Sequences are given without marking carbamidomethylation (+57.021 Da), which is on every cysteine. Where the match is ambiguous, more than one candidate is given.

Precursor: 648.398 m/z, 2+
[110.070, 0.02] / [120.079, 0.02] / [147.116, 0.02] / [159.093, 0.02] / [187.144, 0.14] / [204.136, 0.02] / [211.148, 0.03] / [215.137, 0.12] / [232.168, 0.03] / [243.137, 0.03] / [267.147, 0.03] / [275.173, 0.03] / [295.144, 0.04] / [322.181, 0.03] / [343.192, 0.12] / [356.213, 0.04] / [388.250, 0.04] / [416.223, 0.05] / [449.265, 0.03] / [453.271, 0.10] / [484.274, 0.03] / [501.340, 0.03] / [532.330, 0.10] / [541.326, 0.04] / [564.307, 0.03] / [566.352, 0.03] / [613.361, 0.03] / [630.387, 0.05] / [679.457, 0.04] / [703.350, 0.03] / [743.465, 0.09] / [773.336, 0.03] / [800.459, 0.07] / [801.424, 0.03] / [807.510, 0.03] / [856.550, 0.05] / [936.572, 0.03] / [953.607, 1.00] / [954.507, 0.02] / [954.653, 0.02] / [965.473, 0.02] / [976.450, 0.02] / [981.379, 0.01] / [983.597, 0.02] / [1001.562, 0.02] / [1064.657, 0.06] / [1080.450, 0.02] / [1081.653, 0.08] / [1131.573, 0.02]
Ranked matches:
1. TLQPILEILQK [99%]
Chemical formula: C60H106N14O17; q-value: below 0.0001; Order not fixed by the main ion series: T1-L2, Q10-K11
Ions assigned: y2 at 275.17; y3 at 388.25; y4 at 501.34; y5 at 630.39; y6 at 743.47; y7 at 856.55; y8 at 953.61; y9 at 1081.65; y9^2+ at 541.33; b2 at 215.14; b3 at 343.19; y5-NH3 at 613.36; y8-NH3 at 936.57; y9-H2O^2+ at 532.33; a2 at 187.14; int. PILE at 453.27; int. EILQ at 484.27; int. PILEI at 566.35

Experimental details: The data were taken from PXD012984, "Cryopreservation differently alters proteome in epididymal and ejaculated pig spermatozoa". Source species: Sus scrofa domesticus. Sample details: material: spermatozoa. Cleavage enzyme: trypsin. Instrument for these spectra: TripleTOF 5600.